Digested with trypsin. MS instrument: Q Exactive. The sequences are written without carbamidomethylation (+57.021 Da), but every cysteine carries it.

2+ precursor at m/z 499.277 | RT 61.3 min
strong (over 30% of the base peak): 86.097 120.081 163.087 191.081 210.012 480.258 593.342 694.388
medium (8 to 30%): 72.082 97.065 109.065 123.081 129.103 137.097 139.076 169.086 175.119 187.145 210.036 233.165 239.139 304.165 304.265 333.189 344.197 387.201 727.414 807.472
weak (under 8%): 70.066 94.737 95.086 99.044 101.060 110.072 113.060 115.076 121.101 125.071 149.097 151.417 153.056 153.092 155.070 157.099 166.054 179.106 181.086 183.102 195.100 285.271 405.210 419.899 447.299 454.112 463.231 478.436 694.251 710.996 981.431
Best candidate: KLFGFTER
P(correct): 35%
Neutral mass: 996.539 Da
Fragment matches: [(86.097, "L/I immonium"), (120.081, "F immonium"), (175.119, "y1+"), (304.165, "y2+"), (387.201, "y3-H2O+"), (405.210, "y3+"), (593.342, "b5+"), (694.388, "b6+")]